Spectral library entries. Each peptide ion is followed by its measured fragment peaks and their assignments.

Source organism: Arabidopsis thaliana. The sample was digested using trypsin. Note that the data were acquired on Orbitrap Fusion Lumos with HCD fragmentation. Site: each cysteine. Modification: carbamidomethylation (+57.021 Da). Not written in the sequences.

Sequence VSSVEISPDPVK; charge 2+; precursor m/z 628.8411
115.086	5	?
120.080	13	?
129.102	100	y(1)-H2O
130.065	44	?
136.075	13	?
141.102	7	?
147.112	15	y(1)
157.061	5	?
159.091	78	?
159.112	37	a(2)
169.097	11	b(2)-H2O
175.071	5	?
175.118	27	?
178.349	12	?
183.148	9	?
187.087	6	?
187.107	31	b(2)
197.128	7	?
198.124	5	?
201.123	6	?
207.112	12	?
210.159	4	?
213.087	4	?
217.081	9	?
226.118	30	?
228.170	21	?
229.118	10	?
238.118	12	?
245.077	6	?
246.123	4	?
246.181	4	y(2)
256.129	48	b(3)-H2O
271.176	6	?
274.140	6	b(3)
275.081	5	?
285.156	7	?
288.202	9	?
298.140	7	int(SVE-H2O)
313.187	7	?
316.151	10	int(SVE)
327.203	7	?
343.234	52	y(3)
346.124	6	?
355.197	10	b(4)-H2O
356.229	5	?
384.225	8	?
385.173	6	?
386.150	12	?
398.696	8	?
403.182	13	int(SSVE)
451.267	26	?
453.282	5	?
498.255	5	?
500.193	14	?
502.246	6	b(5)
528.292	4	?
545.329	13	?
555.315	37	y(5)
562.299	7	?
569.216	8	?
580.310	51	?
587.226	13	?
638.236	5	?
642.348	59	y(6)
656.251	8	?
674.260	9	?
695.339	72	?
710.333	5	?
727.363	6	?
747.389	7	?
754.829	8	?
755.434	41	y(7)
778.372	5	?
779.372	6	?
796.387	99	?
811.361	7	?
814.384	6	?
828.367	5	?
846.457	8	?
860.341	5	?
866.463	10	y(8)-H2O
868.406	5	?
873.429	6	?
882.480	6	?
883.412	9	?
884.473	68	y(8)
893.428	5	?
901.424	18	?
903.418	4	?
945.529	8	?
964.457	5	?
982.467	41	?
983.501	30	?
984.525	11	?
1039.476	5	?
1069.497	18	?
1070.564	35	y(10)
1139.591	4	y(11)-H2O
1156.535	6	?
1157.599	26	y(11)
Certainty: almost certain

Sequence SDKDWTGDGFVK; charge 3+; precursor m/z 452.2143
120.081	28	imm F
129.102	54	y(1)-H2O
130.065	100	?
130.086	27	y(1)-NH3
136.076	8	?
143.118	24	?
147.113	37	y(1)
157.061	15	?
157.097	7	?
157.133	12	?
159.076	7	?
159.092	17	imm W
169.097	8	?
171.113	10	?
173.056	6	?
173.128	8	?
175.071	11	a(2)
175.106	9	?
175.119	14	?
183.076	7	?
185.128	6	?
185.165	20	?
187.108	16	?
187.144	7	?
197.128	8	y(3)++
200.103	8	?
201.123	11	?
203.066	12	b(2)
203.103	7	?
205.097	6	?
213.160	7	?
215.103	18	?
215.139	9	?
226.119	12	?
230.077	5	int(GDG)
233.165	5	?
244.129	8	?
246.181	31	y(2)
251.150	6	?
261.157	18	?
302.640	19	?
304.162	34	?
320.125	9	int(DGF)
321.648	5	?
330.653	20	?
331.146	13	?
344.159	5	?
344.655	6	?
349.151	16	?
353.166	6	?
364.234	5	?
366.707	18	?
376.183	10	?
377.146	13	int(GDGF)
381.201	5	?
395.218	7	?
402.209	5	?
419.191	6	int(DGFV)
428.178	10	b(4)-H2O
430.208	7	int(KDW)
432.236	8	?
434.233	6	?
446.189	23	b(4)
448.219	9	?
450.272	45	y(4)
464.738	35	?
476.214	6	?
489.268	10	?
503.258	8	?
521.280	20	?
536.286	6	?
545.236	5	int(DKDW)
547.288	11	y(5)-H2O
565.299	22	y(5)
576.299	42	?
577.821	25	?
586.249	13	?
604.275	23	a(5)
622.321	94	y(6)
628.344	17	?
632.270	14	b(5)
635.349	6	?
643.368	7	?
656.301	6	?
660.375	20	?
689.385	43	?
692.332	13	?
703.394	37	?
705.378	7	?
723.369	17	y(7)
732.381	12	?
762.378	5	?
789.431	9	?
791.409	26	?
804.413	37	?
814.424	5	?
845.455	7	?
911.461	6	?
928.468	11	?
1024.476	6	y(9)
Certainty: almost certain

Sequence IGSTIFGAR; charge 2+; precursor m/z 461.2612
98.060	7	?
102.055	12	?
110.071	35	?
116.071	34	?
120.081	75	imm F
127.087	7	?
129.102	59	?
130.065	11	?
130.087	18	?
136.076	41	?
143.082	27	?
143.118	6	a(2)
147.113	44	?
155.082	14	?
159.092	7	?
161.092	43	?
169.134	6	?
171.077	6	?
171.113	37	b(2)
175.119	15	y(1)
178.349	15	?
183.113	18	?
183.150	11	?
189.087	24	?
197.128	8	?
199.108	18	?
199.181	7	?
201.124	7	?
212.103	9	?
225.099	10	?
226.119	8	?
226.156	16	?
228.098	8	?
237.124	7	?
242.150	6	?
244.132	7	?
244.166	100	?
249.098	6	?
249.160	13	?
251.151	8	?
254.150	6	?
261.157	22	?
263.103	8	?
267.109	16	?
274.119	8	?
283.141	21	?
294.182	14	?
295.179	9	?
303.178	12	y(3)
326.179	6	?
333.732	12	?
341.183	8	b(4)-H2O
351.203	7	?
357.250	7	?
361.667	19	?
367.234	6	?
374.240	9	?
380.193	6	?
410.769	43	?
414.214	11	?
435.199	7	?
450.247	38	y(4)
459.231	22	?
464.285	9	?
480.318	9	?
487.324	9	?
503.266	8	?
505.246	7	?
521.253	9	?
523.255	6	?
543.255	6	?
545.239	6	?
546.306	6	y(5)-NH3
551.254	13	?
554.297	14	?
563.331	20	y(5)
564.242	15	?
574.302	10	?
577.353	12	?
620.320	12	?
651.351	50	?
664.372	17	y(6)
666.456	8	?
671.365	9	?
680.398	8	?
691.400	11	?
723.477	22	?
733.426	18	?
743.370	6	?
750.316	9	?
751.409	25	y(7)
761.383	12	?
780.398	7	?
790.421	11	y(8)-H2O
794.404	8	?
802.442	6	?
808.432	74	y(8)
820.477	6	?
879.364	8	?
917.449	7	?
Certainty: almost certain